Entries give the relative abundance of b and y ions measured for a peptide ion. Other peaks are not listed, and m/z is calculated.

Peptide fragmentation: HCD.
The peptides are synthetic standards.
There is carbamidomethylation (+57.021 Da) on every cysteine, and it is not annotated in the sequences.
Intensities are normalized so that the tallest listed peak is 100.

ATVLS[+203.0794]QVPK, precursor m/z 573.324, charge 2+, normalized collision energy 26
147.11 , 10 = y1
173.09 , 67 = b2
244.17 , 100 = y2
272.16 , 45 = b3
343.23 , 33 = y3
385.24 , 43 = b4
471.29 , 26 = y4
902.48 , 28 = b7

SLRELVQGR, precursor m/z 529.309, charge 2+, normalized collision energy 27
175.12 , 99 = y1
201.12 , 44 = b2
232.14 , 27 = y2
357.22 , 50 = b3
360.20 , 38 = y3
413.74 , 6 = b7++
429.25 , 30 = y7++
442.25 , 12 = b8++
459.27 , 58 = y4
485.79 , 5 = y8++
486.27 , 30 = b4
572.35 , 65 = y5
599.35 , 29 = b5
698.42 , 79 = b6
701.39 , 100 = y6
826.48 , 60 = b7
883.50 , 54 = b8

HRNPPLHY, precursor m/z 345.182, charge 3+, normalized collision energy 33
147.59 , 31 = b2++
182.08 , 24 = y1
204.61 , 34 = b3++
253.14 , 20 = b4++
265.14 , 5 = y4++
294.17 , 78 = b2
301.66 , 3 = b5++
313.67 , 13 = y5++
319.14 , 100 = y2
408.21 , 76 = b3
432.22 , 13 = y3
505.26 , 3 = b4
529.28 , 39 = y4
626.33 , 31 = y5
715.40 , 10 = b6

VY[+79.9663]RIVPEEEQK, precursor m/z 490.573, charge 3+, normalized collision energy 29
147.11 , 6 = y1
250.11 , 2 = b3++
275.17 , 7 = y2
306.65 , 29 = b4++
343.11 , 1 = b2
356.18 , 10 = b5++
380.18 , 41 = y6++
404.21 , 4 = y3
404.71 , 2 = b6++
499.21 , 14 = b3
533.26 , 14 = y4
564.31 , 1 = y9++
598.27 , 2 = b9++
612.29 , 42 = b4
662.30 , 14 = y5
685.82 , 8 = y10++
711.36 , 34 = b5
759.35 , 100 = y6
858.42 , 2 = y7
937.45 , 2 = b7
1066.50 , 1 = b8

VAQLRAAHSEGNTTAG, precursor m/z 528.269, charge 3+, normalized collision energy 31
147.08 , 68 = y2
171.11 , 13 = b2
248.12 , 4 = y3
299.17 , 4 = b3
424.25 , 9 = b8++
467.76 , 7 = b9++
532.29 , 16 = b10++
560.80 , 23 = b11++
568.36 , 2 = b5
617.82 , 100 = b12++
639.39 , 2 = b6
642.82 , 3 = y13++
668.34 , 51 = b13++
718.87 , 14 = b14++
847.49 , 17 = b8
934.52 , 4 = b9
1063.56 , 3 = b10

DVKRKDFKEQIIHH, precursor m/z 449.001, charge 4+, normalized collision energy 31
156.08 , 100 = y1
203.61 , 4 = y3++
215.10 , 4 = b2
260.16 , 4 = y4++
293.14 , 10 = y2
314.20 , 8 = b5++
371.71 , 6 = b6++
406.22 , 21 = y3
445.25 , 23 = b7++
463.26 , 8 = b11+++
484.27 , 8 = y11+++
509.30 , 12 = b8++
519.30 , 12 = y4
526.29 , 15 = y8++
526.97 , 77 = y12+++
546.64 , 38 = b13+++
559.99 , 4 = y13+++
573.82 , 8 = b9++
637.85 , 17 = b10++
647.36 , 4 = y5
694.39 , 19 = b11++
742.42 , 15 = b6
750.93 , 31 = b12++
776.40 , 4 = y6

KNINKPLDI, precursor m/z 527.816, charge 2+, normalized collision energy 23
243.15 , 11 = b2
247.13 , 16 = y2
356.23 , 13 = b3
360.21 , 2 = y3
404.76 , 21 = b7++
457.27 , 32 = y4
462.27 , 100 = b8++
463.77 , 2 = y8++
470.27 , 8 = b4
585.36 , 8 = y5
598.37 , 31 = b5
695.42 , 3 = b6
699.40 , 18 = y6
808.50 , 16 = b7
812.49 , 25 = y7
923.53 , 3 = b8
926.53 , 78 = y8

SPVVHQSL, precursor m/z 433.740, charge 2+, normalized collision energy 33
110.07 , 54 = imm(H)
132.10 , 80 = y1
185.09 , 97 = b2
219.13 , 65 = y2
284.16 , 46 = b3
324.68 , 85 = b6++
347.19 , 32 = y3
368.19 , 5 = b7++
383.23 , 14 = b4
390.22 , 100 = y7++
484.25 , 94 = y4
520.29 , 28 = b5
583.32 , 64 = y5
648.35 , 28 = b6
682.39 , 90 = y6
735.38 , 24 = b7
779.44 , 21 = y7

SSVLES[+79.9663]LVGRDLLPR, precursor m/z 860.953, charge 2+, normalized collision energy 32
175.12 , 21 = y1
272.17 , 38 = y2
274.14 , 14 = b3
385.26 , 11 = y3
387.22 , 6 = b4
413.75 , 11 = y7++
463.28 , 10 = y8++
498.34 , 100 = y4
519.82 , 42 = y9++
613.37 , 13 = y5
724.39 , 12 = y12++
773.92 , 13 = y13++
826.49 , 12 = y7
1223.57 , 17 = b11
1449.73 , 12 = b13

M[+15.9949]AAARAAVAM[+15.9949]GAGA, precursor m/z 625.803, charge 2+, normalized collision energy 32
147.08 , 59 = y2
218.11 , 19 = y3
219.08 , 7 = b2
275.14 , 22 = y4
290.12 , 30 = b3
361.15 , 18 = b4
379.70 , 7 = b8++
415.22 , 33 = b9++
422.17 , 27 = y5
488.74 , 100 = b10++
517.26 , 79 = b5
588.29 , 20 = b6
659.33 , 22 = b7
758.40 , 21 = b8
829.43 , 98 = b9
890.45 , 17 = y10
961.49 , 25 = y11
976.47 , 37 = b10
1033.49 , 41 = b11
1104.53 , 9 = b12

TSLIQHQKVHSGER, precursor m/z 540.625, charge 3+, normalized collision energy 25
175.12 , 5 = y1
189.09 , 26 = b2
293.14 , 16 = y5++
302.17 , 26 = b3
342.67 , 11 = y6++
406.72 , 5 = y7++
415.26 , 11 = b4
448.22 , 21 = y4
468.77 , 11 = b8++
470.75 , 16 = y8++
518.30 , 21 = b9++
539.28 , 74 = y9++
585.27 , 32 = y5
586.83 , 26 = b10++
603.31 , 68 = y10++
659.85 , 100 = y11++
684.34 , 11 = y6
716.39 , 95 = y12++
723.38 , 11 = b13++
759.91 , 26 = y13++

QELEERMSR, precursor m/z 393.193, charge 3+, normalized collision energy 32
175.12 , 30 = y1
258.11 , 2 = b2
262.15 , 16 = y2
275.15 , 28 = y4++
339.67 , 100 = y5++
371.19 , 1 = b3
404.19 , 88 = y6++
460.73 , 98 = y7++
502.23 , 4 = b8++
525.26 , 22 = y8++